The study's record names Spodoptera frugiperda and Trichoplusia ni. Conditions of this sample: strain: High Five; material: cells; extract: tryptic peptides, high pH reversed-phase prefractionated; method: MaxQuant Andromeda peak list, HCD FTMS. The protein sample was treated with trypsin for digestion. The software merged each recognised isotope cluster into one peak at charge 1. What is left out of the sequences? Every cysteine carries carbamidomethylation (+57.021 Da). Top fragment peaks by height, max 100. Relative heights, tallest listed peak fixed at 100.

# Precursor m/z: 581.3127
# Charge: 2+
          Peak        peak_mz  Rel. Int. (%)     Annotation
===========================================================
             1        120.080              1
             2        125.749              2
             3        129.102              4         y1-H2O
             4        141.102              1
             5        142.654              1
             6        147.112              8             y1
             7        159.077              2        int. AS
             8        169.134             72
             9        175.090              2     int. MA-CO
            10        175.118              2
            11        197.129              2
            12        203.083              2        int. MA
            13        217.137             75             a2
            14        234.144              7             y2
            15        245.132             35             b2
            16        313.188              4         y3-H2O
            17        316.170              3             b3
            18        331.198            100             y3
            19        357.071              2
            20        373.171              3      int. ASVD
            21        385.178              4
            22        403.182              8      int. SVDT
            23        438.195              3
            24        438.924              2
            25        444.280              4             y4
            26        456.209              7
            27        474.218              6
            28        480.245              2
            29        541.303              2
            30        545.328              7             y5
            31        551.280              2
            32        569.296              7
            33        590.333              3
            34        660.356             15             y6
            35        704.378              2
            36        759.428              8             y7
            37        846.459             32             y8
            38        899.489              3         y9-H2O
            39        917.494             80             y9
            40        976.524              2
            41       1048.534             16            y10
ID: LMASVDTIPSK, 99%
Modified residues: none; Calculated monoisotopic mass: 1160.6111 Da; Intensity explained: 77%; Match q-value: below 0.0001; Organism: Trichoplusia ni; Observed mass: 1160.611 Da; Order not fixed by the main ion series: none